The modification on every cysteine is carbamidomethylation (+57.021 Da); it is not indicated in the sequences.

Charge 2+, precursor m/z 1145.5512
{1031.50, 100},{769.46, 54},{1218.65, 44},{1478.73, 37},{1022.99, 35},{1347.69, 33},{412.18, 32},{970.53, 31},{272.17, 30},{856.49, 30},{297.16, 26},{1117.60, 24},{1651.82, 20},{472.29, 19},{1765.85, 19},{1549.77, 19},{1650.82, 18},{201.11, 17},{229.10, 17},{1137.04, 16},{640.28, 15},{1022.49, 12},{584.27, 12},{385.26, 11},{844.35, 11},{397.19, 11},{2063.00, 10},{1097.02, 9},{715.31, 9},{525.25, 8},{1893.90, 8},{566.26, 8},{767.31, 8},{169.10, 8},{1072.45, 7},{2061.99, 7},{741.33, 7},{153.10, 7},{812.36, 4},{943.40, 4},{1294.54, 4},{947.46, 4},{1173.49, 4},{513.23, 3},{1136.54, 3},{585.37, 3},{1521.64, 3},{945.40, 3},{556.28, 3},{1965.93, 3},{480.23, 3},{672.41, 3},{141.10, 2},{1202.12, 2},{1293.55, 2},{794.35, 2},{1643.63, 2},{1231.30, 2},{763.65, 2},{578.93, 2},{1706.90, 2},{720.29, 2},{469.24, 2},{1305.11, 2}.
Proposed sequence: PMPAQDTAMETFNSPSLSLPR, confident
Chemical formula: C98H156N26O33S2 | Calculated mass: 2289.0770 Da | Mass error: +4.8 ppm | Explained intensity: 91% | Protein match: Prickle planar cell polarity protein 3 (PRICKLE3, O43900) | Organism: Homo sapiens | Observed mass: 2289.088 Da | Order taken from the database: P3-A4, P20-R21
Marked peaks: 141.10 = internal-PA-CO; 169.10 = internal-PA; 201.11 = a2; 229.10 = b2; 272.17 = y2; 297.16 = internal-PAQ; 385.26 = y3; 397.19 = b4; 412.18 = internal-PAQD; 472.29 = y4; 513.23 = internal-PAQDT; 525.25 = b5; 584.27 = internal-PAQDTA; 585.37 = y5; 640.28 = b6; 672.41 = y6; 741.33 = b7; 769.46 = y7; 794.35 = b8-H2O; 812.36 = b8; 856.49 = y8; 943.40 = b9; 947.46 = y17++; 970.53 = y9; 1022.49 = y19-H2O++; 1022.99 = y19-NH3++; 1031.50 = y19++; 1072.45 = b10; 1097.02 = y20++; 1117.60 = y10; 1136.54 = parent-H2O++; 1137.04 = parent-NH3++; 1173.49 = b11; 1218.65 = y11; 1347.69 = y12; 1478.73 = y13; 1521.64 = b14; 1549.77 = y14; 1650.82 = y15; 1651.82 = y15 isotope; 1765.85 = y16; 1893.90 = y17; 2061.99 = y19; 2063.00 = y19 isotope

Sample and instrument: The sample derives from Homo sapiens. Sample details: strain: U2OS; material: cells; method: Q Exactive HF; fraction: F5. Cleavage enzyme: trypsin. Fragmentation: HCD.